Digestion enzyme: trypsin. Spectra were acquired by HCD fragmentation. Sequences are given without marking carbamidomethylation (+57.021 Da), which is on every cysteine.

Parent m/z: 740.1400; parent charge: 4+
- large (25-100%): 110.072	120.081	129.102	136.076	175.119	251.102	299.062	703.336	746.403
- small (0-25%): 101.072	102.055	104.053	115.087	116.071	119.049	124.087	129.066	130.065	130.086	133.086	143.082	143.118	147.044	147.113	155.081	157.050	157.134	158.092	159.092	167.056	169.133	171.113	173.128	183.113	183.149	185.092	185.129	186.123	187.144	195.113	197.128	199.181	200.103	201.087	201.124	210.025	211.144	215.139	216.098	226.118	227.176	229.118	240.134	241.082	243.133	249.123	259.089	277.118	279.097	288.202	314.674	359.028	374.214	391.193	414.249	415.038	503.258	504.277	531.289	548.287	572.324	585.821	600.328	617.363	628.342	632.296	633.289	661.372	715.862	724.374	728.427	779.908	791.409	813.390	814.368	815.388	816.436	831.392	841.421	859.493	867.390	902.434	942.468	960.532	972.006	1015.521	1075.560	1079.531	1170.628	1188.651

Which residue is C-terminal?
Arginine, R.

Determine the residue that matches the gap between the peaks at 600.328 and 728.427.
With a residue mass of 128.095, lysine (K) matches the gap of 128.099.

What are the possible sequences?
RLCGLKVEVDMEKIAAEIAQAEEQAR, 90%

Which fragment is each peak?
imm(Q) 101.072, imm(E) 102.055, imm(M) 104.053, y(1)-NH3 158.092, y(1) 175.119, y(3) 374.214, b(7)++ 414.249, y(4) 503.258, b(10)++ 585.821, b(5) 600.328, y(5) 632.296, y(6) 703.336, b(12)++ 715.862, b(6) 728.427, b(13)++ 779.908, y(7)-H2O 813.390, y(7)-NH3 814.368, y(7) 831.392, y(8) 902.434, b(17)++ 972.006, y(9) 1015.521, b(10) 1170.628

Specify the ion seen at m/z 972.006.
That peak, m/z 972.006, is b(17)++: the first 17 residues (RLCGLKVEVDMEKIAAE), charge 2+.

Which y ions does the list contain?
y1, y3, y4, y5, y6, y7, y8 and y9.

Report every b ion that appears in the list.
b5, b6, b7, b10, b12, b13 and b17.

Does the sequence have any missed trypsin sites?
Number missed: 3, directly after R1, K6 and K13.